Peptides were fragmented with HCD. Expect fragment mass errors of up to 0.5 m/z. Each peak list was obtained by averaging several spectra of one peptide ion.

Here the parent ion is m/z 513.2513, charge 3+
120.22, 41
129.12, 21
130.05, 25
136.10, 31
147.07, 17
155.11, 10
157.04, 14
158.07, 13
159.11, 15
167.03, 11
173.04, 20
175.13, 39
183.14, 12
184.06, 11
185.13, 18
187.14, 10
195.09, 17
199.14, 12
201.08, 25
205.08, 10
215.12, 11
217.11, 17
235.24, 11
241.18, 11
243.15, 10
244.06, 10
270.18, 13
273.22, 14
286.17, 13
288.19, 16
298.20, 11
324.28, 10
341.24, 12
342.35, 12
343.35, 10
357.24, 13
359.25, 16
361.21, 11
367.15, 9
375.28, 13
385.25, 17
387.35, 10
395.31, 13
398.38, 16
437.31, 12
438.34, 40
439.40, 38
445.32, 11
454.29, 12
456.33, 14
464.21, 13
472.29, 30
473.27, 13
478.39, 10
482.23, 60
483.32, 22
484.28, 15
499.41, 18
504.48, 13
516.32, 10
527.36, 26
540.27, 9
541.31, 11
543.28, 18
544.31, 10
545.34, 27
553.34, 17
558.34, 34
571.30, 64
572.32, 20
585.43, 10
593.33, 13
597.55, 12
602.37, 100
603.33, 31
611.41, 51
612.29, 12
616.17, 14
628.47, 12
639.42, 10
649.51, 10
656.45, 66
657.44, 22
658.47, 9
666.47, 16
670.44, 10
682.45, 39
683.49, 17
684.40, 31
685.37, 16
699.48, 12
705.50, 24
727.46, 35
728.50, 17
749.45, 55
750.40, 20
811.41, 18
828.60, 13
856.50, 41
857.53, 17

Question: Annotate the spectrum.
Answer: 175.13 y1 +R, 395.31 y3 +GY, 482.23 y4 +S, 611.41 y5 +E, 811.41 y7 +EA, 270.18 b2 +RL, 456.33 b3 +W, 527.36 b4 +A, 656.45 b5 +E, 727.46 b6 +A, 856.50 b7 +E, 593.33 y5-H2O, 438.34 b3-H2O, 639.42 b5-NH3, 682.45 y6 or b12 2+, 136.10 imm Y, 159.11 imm W, 483.32 y4 M+1, 612.29 y5 M+1, 657.44 b5 M+1, 728.50 b6 M+1, 857.53 b7 M+1

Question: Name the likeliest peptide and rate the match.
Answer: {"RLWAEAEAESGYR": "99%"}

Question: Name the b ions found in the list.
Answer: b2, b3, b4, b5, b6 and b7.

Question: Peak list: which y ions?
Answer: y1, y3, y4, y5 and y7.

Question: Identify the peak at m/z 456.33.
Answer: m/z 456.33 = b3; the first 3 residues (RLW), charge 1+.